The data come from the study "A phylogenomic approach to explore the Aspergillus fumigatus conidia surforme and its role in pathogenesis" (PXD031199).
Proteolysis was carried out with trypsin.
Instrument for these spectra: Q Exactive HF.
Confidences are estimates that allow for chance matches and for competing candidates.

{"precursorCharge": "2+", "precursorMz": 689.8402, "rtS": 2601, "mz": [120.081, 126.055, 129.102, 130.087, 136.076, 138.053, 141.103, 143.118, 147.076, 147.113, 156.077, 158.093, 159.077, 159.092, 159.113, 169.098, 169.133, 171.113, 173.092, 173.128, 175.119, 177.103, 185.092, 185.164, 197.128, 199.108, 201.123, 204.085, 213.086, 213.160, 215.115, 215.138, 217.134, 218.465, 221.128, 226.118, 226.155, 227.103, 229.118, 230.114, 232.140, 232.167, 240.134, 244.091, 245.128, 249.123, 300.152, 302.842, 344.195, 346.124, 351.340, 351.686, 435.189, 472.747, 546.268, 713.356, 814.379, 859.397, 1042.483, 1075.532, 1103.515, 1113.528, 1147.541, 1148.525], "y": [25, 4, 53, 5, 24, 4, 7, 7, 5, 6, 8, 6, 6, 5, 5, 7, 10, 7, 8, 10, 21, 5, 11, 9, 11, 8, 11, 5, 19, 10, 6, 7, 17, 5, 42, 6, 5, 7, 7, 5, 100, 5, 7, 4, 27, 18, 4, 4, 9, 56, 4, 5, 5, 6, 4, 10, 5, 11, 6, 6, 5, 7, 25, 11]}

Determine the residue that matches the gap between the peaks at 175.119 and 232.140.
A difference of 57.021 is observed; it matches glycine (G), residue mass 57.021.

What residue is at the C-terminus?
Arginine [R].

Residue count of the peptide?
Length: 12 residues.

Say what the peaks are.
imm. F 120.081, y1-NH3 158.093, y1 175.119, y2-NH3 215.115, a2 221.128, y2 232.140, int(ADG) 244.091, b2 249.123, y6^2 351.686, b4 435.189, y8^2 472.747, y5 546.268, y7-NH3 814.379, y9-NH3 1042.483, y10-NH3 1113.528, b10 1147.541

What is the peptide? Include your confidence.
1. TFADLERQADGR | very high

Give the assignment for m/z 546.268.
The ion observed at m/z 546.268 is y5. It represents the last 5 residues (QADGR), charge 1+.

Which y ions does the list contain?
y1, y2, y5, y6 and y8.

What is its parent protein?
Linoleate 10R-lipoxygenase (ppoC, Q4WY82, Aspergillus fumigatus), residues 480 to 491; it is shared, with other genes numbering 2.

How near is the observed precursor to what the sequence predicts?
The theoretical m/z is 689.8391, which gives an error of +1.6 ppm.